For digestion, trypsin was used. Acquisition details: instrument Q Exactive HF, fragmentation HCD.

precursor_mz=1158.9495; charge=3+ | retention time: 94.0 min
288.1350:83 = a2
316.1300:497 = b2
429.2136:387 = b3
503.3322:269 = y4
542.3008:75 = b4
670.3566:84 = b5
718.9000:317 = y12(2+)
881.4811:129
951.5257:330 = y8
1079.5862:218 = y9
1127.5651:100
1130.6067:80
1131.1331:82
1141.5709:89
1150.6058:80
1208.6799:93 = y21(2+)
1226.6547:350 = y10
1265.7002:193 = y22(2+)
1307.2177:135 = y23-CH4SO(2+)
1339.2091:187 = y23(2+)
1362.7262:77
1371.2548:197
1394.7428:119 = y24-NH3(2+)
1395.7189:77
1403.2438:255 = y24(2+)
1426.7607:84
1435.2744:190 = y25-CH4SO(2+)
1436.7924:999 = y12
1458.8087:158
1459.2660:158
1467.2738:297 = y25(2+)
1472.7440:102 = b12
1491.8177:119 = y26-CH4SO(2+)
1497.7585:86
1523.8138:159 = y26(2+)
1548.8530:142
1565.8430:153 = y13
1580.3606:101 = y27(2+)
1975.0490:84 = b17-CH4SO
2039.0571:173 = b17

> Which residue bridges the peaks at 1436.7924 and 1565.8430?
Spacing 129.0506 -> glutamate (E), residue mass 129.0426.

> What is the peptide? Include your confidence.
WELLQQM[+15.9949]NVGTRPINLEPIFQGYIDSLKR (confident, 99%)

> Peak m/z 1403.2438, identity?
The signal at m/z 1403.2438 corresponds to y24(2+), namely the last 24 residues (QMNVGTRPINLEPIFQGYIDSLKR), charge 2+.